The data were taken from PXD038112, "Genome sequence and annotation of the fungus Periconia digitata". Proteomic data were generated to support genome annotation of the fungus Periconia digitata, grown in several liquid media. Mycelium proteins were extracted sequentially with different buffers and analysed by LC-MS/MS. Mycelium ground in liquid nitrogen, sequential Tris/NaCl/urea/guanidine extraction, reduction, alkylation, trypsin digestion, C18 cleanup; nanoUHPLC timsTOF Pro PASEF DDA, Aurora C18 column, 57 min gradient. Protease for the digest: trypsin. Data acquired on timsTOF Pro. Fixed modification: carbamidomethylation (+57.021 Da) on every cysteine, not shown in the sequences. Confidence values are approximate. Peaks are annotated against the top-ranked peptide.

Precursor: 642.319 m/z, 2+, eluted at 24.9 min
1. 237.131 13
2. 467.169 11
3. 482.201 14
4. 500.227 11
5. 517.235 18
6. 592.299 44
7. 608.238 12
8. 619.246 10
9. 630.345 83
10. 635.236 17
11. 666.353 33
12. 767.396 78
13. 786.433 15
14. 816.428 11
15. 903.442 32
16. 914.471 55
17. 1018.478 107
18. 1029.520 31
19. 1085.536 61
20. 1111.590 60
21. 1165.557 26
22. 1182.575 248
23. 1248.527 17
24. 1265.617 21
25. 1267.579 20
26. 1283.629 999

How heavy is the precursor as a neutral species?
1282.623 Da, i.e. (m/z − 1.00728) × 2.

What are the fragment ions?
666.353 = y5 | 767.396 = y6 +T | 914.471 = y7 +F | 1085.536 = y9 +GN | 1182.575 = y10 +P | 517.235 = b5 | 1165.557 = y10-NH3 | 1283.629 = parent

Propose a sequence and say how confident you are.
{"TPGNFTNYITR": "99%"}

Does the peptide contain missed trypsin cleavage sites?
The peptide contains none.